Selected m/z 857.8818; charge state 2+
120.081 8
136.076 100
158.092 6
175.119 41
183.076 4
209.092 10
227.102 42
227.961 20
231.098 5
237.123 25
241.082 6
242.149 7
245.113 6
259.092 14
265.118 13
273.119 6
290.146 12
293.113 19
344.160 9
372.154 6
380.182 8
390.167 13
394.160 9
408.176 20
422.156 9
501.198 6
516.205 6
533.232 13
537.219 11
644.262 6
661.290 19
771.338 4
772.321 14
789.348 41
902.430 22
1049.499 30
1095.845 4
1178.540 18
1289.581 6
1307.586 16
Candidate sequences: {"[+42.0106]-TTYEEFIQQNEDR": "99%"}
Modified residues: acetylation on the N-terminus | Formula: C73H107N19O29 | Calculated monoisotopic mass: 1713.7482 Da | Precursor mass error: +0.5 ppm | Share of listed intensity explained: 91% | Backbone bonds with an ion: 10 of 12 | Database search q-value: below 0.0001 | Protein's organism: Drosophila melanogaster | Order not fixed by the main ion series: T1-T2, N10-E11
Fragment matches: 136.08 immonium Y, 227.10 b2-H2O, 789.35 y6, 175.12 y1, 1049.50 y8, 237.12 TY-CO internal, 902.43 y7, 408.18 b3, 661.29 y5, 293.11 YE internal, 1178.54 y9, 1307.59 y10, 259.09 EE internal, 772.32 y6-NH3, 265.12 TY internal, 533.23 y4, 390.17 b3-H2O, 290.15 y2, 537.22 b4, 394.16 TYE internal, 422.16 YEE internal, 380.18 a3, 120.08 immonium F, 242.15 IQ internal, 1289.58 y10-H2O, 245.11 b2, 644.26 y5-NH3, 158.09 y1-NH3, 241.08 EE-H2O internal, 273.12 y2-NH3, 516.21 y4-NH3, 231.10 EE-CO internal, 771.34 y6-H2O

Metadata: Organism(s): Drosophila melanogaster. Sample details: material: embryos; time: 18-24 h after egg laying; extract: anti-HA immunoprecipitation; mixed conditions: BRWD3-HA IP and Oregon-R control IP, 3 replicates each. The proteins were cleaved with trypsin. Acquisition details: instrument Orbitrap Fusion, fragmentation HCD.